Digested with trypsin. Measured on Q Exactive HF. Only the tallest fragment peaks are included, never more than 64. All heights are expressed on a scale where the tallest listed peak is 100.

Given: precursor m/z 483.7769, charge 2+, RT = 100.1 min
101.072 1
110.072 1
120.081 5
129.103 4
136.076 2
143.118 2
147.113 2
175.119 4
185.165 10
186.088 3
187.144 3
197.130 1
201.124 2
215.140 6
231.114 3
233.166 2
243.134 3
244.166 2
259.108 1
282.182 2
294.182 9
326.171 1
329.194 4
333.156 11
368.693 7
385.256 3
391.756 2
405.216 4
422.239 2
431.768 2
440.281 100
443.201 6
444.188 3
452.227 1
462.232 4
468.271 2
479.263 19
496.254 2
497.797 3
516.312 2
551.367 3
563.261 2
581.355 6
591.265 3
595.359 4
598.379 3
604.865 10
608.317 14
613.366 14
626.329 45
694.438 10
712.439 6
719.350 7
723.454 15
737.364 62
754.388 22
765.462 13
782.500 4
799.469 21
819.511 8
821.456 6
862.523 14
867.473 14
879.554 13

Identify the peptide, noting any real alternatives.
VLQFGQFK
Confidence: 99%

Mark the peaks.
737.364 = y6-NH3, 626.329 = y5, 754.388 = y6, 479.263 = y4, 867.473 = y7, 333.156 = int QFG, 185.165 = a2, 294.182 = y2, 120.081 = immonium F, 462.232 = y4-NH3, 405.216 = y3-NH3, 129.103 = y1-H2O, 422.239 = y3, 147.113 = y1, 101.072 = immonium Q

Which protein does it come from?
Vacuolar protein sorting-associated protein 29 (BN1205_056190, B9PXB8, Toxoplasma gondii), residues 83 to 90.

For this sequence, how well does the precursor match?
Since the calculated m/z is 483.7740, the error works out to +6.0 ppm.

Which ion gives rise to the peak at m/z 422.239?
m/z 422.239 is assigned as y3, that is, the last 3 residues (QFK), charge 1+.

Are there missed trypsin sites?
No.